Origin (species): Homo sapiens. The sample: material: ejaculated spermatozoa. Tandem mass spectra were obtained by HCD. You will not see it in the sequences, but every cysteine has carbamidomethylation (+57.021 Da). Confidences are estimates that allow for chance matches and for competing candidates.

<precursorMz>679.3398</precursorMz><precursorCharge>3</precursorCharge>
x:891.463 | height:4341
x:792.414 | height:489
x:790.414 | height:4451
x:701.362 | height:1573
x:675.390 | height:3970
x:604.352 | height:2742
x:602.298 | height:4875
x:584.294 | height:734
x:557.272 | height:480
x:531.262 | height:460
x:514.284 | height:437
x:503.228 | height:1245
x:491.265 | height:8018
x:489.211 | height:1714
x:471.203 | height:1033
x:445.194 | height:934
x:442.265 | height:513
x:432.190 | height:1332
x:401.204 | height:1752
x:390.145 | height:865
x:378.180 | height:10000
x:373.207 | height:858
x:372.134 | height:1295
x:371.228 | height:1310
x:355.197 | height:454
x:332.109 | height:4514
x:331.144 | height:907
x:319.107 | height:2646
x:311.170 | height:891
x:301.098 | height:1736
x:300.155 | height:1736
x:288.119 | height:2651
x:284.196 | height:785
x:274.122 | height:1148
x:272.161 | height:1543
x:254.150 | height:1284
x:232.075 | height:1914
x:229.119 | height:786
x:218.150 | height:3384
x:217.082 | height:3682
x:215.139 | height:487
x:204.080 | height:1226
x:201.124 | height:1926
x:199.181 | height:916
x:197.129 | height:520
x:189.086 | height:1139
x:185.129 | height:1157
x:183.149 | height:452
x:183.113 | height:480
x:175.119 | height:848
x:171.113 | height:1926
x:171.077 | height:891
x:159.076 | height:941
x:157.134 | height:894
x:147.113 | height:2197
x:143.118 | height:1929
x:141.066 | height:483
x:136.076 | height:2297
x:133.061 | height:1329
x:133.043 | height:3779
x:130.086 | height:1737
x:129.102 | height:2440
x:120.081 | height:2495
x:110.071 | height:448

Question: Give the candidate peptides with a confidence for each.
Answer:
- VACSALVTDDLTDAIICAK | 99%

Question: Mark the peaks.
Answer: 378.180 y3 | 491.265 y4 | 602.298 b6 | 332.109 int TDD | 790.414 y7 | 891.463 y8 | 675.390 y6 | 133.043 imm(C(cam)) | 217.082 int TD | 218.150 y2 | 604.352 y5 | 288.119 int TDA | 319.107 int ACS | 129.102 y1-H2O | 147.113 y1 | 143.118 a2 | 171.113 b2 | 201.124 y2-NH3 | 232.075 int AC | 401.204 int LTDA | 130.086 y1-NH3 | 300.155 int DAI | 301.098 int ACS-H2O | 489.211 b5 | 701.362 b7 | 272.161 int SAL | 432.190 int CSAL | 371.228 int SALV | 254.150 int SAL-H2O | 204.080 int AC-CO | 185.129 int AL | 274.122 int IC | 189.086 int TD-CO | 471.203 b5-H2O | 159.076 int SA | 445.194 int TDDL | 331.144 b3 | 157.134 int AL-CO | 390.145 int ACSA | 229.119 int DL | 284.196 int ALV | 197.129 int LT-H2O | 215.139 int LT | 141.066 int SA-H2O